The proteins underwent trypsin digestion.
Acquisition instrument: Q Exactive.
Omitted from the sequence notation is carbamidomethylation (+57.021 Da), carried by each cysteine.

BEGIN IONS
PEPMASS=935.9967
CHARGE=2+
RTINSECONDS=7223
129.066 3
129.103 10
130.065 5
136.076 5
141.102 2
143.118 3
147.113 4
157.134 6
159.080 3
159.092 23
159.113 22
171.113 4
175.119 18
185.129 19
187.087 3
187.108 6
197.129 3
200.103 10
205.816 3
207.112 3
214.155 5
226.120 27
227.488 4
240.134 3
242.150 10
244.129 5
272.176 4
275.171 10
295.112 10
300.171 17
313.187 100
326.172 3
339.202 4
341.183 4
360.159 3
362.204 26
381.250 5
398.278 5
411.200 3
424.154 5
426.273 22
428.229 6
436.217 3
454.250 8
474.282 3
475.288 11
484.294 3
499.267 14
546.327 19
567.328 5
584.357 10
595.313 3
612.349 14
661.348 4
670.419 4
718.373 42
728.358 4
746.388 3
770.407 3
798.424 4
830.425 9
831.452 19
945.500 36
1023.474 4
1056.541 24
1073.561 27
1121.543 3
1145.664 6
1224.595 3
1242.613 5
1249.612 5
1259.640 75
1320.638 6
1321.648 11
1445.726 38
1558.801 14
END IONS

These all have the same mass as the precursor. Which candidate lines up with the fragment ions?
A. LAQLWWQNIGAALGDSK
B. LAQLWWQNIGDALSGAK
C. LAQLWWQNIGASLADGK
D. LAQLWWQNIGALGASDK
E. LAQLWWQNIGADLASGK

B: LAQLWWQNIGDALSGAK. The b and y ion matches total 14 for A, 18 for B, 14 for C, 14 for D and 16 for E.

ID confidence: secure
Assignments: GA internal at 129.066 | y1-H2O at 129.103 | IG-CO internal at 143.118 | y1 at 147.113 | a2 at 157.134 | imm(W) at 159.092 | IG internal at 171.113 | b2 at 185.129 | AQ internal at 200.103 | QL-CO internal at 214.155 | QL internal at 242.150 | LW-CO internal at 272.176 | y3 at 275.171 | LW internal at 300.171 | b3 at 313.187 | y4 at 362.204 | a4 at 398.278 | b4 at 426.273 | QLW internal at 428.229 | y5 at 475.288 | AQLW internal at 499.267 | y6 at 546.327 | a5 at 584.357 | b5 at 612.349 | y7 at 661.348 | y8 at 718.373 | b6 at 798.424 | y9 at 831.452 | y10 at 945.500 | y11-NH3 at 1056.541 | y11 at 1073.561 | y12-NH3 at 1242.613 | y12 at 1259.640 | y13 at 1445.726 | y14 at 1558.801